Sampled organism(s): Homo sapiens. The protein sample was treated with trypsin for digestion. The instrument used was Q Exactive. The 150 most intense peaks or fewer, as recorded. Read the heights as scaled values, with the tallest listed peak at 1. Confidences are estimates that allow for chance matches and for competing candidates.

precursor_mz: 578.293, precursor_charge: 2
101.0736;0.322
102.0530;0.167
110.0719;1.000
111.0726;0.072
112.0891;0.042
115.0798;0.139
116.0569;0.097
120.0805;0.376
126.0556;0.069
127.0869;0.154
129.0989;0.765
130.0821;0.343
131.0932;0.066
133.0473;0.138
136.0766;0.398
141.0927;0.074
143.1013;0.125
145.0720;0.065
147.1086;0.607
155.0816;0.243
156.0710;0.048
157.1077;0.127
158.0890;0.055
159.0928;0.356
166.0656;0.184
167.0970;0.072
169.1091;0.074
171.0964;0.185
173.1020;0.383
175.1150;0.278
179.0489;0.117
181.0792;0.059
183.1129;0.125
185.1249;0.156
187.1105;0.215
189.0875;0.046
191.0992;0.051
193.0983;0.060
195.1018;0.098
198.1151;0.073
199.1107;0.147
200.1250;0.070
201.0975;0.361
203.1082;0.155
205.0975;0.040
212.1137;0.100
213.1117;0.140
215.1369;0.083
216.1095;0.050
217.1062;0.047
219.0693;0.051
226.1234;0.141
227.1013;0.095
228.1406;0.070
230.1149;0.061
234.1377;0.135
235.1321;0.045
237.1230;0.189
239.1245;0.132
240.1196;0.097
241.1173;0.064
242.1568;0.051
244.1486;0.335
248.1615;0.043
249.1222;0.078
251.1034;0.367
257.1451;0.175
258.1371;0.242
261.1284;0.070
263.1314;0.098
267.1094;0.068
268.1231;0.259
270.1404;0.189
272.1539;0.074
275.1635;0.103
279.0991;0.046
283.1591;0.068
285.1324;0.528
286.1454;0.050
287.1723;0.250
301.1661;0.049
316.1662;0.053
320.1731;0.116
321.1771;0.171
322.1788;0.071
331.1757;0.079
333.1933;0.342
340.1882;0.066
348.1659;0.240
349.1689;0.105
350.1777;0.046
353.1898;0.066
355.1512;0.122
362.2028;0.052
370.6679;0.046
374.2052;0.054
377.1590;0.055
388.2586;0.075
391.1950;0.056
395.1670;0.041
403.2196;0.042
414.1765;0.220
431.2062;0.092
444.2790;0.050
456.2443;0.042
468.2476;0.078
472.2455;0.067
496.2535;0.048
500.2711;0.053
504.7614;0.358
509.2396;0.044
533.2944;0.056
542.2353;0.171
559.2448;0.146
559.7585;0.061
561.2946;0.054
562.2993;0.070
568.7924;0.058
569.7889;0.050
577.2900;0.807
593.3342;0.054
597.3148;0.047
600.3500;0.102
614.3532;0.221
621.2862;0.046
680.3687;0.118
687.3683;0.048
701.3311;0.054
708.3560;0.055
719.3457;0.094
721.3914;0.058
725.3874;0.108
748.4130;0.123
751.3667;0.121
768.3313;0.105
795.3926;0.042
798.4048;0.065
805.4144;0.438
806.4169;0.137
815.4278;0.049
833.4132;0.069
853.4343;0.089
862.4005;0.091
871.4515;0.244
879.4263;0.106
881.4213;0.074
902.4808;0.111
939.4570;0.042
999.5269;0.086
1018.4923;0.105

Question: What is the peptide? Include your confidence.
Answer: FHEQPELQK (very high)

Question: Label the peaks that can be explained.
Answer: 110.0719 -> imm H, 120.0805 -> imm F, 285.1324 -> b2, 322.1788 -> int. PEL-H2O, 340.1882 -> int. PEL, 377.1590 -> int. HEQ-H2O, 388.2586 -> y3, 395.1670 -> int. HEQ, 414.1765 -> b3, 468.2476 -> int. QPEL, 496.2535 -> y8-NH3++, 500.2711 -> y4-NH3, 504.7614 -> y8++, 542.2353 -> b4, 597.3148 -> y5-NH3, 614.3532 -> y5, 621.2862 -> b5-H2O, 725.3874 -> y6-NH3, 768.3313 -> b6, 853.4343 -> y7-H2O, 871.4515 -> y7, 881.4213 -> b7